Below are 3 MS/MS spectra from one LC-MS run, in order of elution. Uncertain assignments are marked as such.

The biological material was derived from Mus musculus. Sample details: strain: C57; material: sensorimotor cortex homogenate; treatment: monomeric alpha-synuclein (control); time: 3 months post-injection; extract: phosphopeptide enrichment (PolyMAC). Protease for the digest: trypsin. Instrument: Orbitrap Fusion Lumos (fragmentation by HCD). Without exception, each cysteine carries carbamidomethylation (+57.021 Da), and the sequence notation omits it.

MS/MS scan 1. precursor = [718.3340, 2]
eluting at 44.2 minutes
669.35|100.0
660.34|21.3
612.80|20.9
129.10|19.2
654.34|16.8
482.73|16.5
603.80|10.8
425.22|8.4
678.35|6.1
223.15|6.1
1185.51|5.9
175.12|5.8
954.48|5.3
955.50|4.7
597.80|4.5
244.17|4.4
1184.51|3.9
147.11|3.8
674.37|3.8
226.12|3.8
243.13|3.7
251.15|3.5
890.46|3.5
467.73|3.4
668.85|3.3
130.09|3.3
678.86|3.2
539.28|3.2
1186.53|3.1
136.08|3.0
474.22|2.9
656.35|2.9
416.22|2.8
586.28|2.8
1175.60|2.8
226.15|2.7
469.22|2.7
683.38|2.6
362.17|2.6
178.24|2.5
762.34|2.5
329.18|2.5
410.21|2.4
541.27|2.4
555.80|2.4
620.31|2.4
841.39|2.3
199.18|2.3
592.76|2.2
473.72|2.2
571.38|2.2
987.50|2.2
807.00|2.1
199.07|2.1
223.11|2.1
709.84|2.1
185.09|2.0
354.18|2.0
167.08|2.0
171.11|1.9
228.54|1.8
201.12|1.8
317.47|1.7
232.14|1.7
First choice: no peptide assigned

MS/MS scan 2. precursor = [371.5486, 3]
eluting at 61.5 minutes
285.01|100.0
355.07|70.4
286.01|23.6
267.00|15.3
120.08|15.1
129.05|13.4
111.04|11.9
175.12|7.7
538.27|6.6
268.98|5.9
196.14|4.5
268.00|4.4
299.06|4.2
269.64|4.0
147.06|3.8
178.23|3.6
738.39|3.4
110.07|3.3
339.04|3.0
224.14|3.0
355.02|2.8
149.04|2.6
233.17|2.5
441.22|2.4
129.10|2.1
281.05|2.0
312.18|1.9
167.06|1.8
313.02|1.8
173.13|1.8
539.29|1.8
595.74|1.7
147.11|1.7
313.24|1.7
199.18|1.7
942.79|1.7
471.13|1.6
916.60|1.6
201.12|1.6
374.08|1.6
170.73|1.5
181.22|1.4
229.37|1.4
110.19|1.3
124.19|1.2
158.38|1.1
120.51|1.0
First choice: none found

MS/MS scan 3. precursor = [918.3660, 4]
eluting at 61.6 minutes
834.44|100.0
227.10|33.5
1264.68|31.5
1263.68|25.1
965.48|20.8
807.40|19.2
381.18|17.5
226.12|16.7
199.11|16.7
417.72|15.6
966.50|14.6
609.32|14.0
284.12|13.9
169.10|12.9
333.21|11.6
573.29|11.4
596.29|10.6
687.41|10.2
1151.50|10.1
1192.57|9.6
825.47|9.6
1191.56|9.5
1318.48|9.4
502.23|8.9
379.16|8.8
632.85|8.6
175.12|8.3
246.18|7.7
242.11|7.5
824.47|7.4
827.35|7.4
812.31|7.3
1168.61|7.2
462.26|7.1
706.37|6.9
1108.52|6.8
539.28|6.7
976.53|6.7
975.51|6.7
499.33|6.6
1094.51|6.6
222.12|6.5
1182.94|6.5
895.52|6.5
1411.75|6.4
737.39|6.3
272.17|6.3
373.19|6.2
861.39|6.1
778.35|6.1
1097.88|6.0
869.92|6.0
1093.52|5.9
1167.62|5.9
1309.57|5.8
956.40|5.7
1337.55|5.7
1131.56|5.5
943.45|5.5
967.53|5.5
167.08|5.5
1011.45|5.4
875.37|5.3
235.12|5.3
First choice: GPSS[+79.9663]QEDESGGLEDS[+79.9663]PDRGACSTPEMPQFESVK
Match probability: 0.25
Competing matches: GPSSQEDESGGLEDS[+79.9663]PDRGACST[+79.9663]PEMPQFESVK 0.15; GPSSQEDES[+79.9663]GGLEDS[+79.9663]PDRGACSTPEMPQFESVK 0.10; GPSSQEDESGGLEDS[+79.9663]PDRGACS[+79.9663]TPEMPQFESVK 0.10
Same sequence; the site is what is uncertain.
Fragment matches, assuming the first:
| m/z | ion |
|---|---|
| 242.11 | b3+ |
| 246.18 | y2+ |
| 333.21 | y3+ |
| 373.19 | int. PQF |
| 417.72 | y7++ |
| 462.26 | y4+ |
| 502.23 | int. PQFE |
| 596.29 | y10++ |
| 609.32 | y5+ |
| 737.39 | y6+ |
| 812.31 | b8-H3PO4+ |
| 834.44 | y7+ |
| 965.48 | y8+ |
| 1094.51 | y9+ |
| 1191.56 | y10+ |
| 1192.57 | y10+ isotope |
| 1337.55 | y24++ |